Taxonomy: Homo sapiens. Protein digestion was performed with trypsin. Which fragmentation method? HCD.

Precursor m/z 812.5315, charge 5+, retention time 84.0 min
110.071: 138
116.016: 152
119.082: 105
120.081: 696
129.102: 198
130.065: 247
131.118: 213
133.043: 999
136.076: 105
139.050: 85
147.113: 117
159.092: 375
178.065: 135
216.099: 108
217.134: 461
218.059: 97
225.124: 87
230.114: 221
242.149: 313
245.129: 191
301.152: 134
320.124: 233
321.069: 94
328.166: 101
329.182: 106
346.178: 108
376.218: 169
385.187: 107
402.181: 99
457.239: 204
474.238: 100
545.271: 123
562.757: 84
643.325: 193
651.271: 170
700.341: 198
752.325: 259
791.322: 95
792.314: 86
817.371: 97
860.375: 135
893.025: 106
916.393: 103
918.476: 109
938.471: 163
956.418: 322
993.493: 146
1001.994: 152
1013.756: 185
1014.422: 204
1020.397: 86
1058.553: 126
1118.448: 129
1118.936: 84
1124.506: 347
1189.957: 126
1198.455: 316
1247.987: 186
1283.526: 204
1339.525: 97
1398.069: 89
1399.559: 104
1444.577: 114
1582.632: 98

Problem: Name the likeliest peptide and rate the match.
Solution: LQSGAWGC(cam)C(cam)PFTQAVC(cam)C(cam)EDHIHC(cam)C(cam)PAGFTC(cam)DTQK 0.99

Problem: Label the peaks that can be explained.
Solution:
- 133.043: imm. C(cam)
- 120.081: imm. F
- 217.134: int. PF-CO
- 159.092: imm. W
- 1124.506: y10
- 956.418: y8
- 1198.455: y19^2
- 242.149: b2
- 752.325: y6
- 230.114: int. TQ
- 457.239: b5
- 1283.526: y21^2
- 129.102: y1-H2O
- 700.341: b7
- 643.325: b6
- 245.129: int. PF
- 1247.987: y20^2
- 1013.756: y25^3
- 651.271: y5
- 376.218: y3
- 110.071: imm. H
- 860.375: b8
- 301.152: int. TQA
- 1118.448: y18^2
- 1189.957: y19-NH3^2
- 545.271: int. PFTQA
- 147.113: y1
- 1444.577: y12
- 346.178: int. PFT
- 216.099: int. QS
- 329.182: b3
- 916.393: y15^2
- 328.166: int. PFT-H2O
- 474.238: int. PFTQ
- 402.181: int. SGAW
- 218.059: int. GC(cam)
- 791.322: y13^2
- 321.069: int. C(cam)C(cam)
- 1398.069: y23^2
- 225.124: b2-NH3
- 1020.397: b9
- 562.757: y10^2